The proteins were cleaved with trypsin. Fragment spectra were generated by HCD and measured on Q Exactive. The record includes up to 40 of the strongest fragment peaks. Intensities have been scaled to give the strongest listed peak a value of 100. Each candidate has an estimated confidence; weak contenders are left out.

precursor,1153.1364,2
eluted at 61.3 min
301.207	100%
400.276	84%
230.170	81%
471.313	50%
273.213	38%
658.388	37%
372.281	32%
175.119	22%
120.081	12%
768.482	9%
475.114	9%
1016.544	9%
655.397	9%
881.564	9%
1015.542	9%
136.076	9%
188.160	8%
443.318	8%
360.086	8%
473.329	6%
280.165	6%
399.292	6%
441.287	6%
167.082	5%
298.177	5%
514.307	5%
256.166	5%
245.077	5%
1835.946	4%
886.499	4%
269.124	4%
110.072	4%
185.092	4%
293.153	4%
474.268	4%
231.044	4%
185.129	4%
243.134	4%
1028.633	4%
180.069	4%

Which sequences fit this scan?
(tmt)-AVAPSIIFFDELDALAVER
Posterior probability: 0.99

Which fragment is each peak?
| m/z | ion |
|---|---|
| 120.08 | F immonium |
| 167.08 | int PS-H2O |
| 175.12 | y(1) |
| 185.09 | int PS |
| 185.13 | int AL |
| 230.17 | whole tag |
| 243.13 | int EL |
| 245.08 | int DE |
| 256.17 | int ALA |
| 273.21 | a(1) |
| 280.17 | int PSI-H2O |
| 298.18 | int PSI |
| 301.21 | b(1) |
| 372.28 | a(2) |
| 400.28 | b(2) |
| 443.32 | a(3) |
| 471.31 | b(3) |
| 474.27 | y(4) |
| 655.40 | b(5) |
| 658.39 | y(6) |
| 768.48 | b(6) |
| 881.56 | b(7) |
| 886.50 | y(8) |
| 1015.54 | y(9) |
| 1016.54 | y(9) iso1 |
| 1028.63 | b(8) |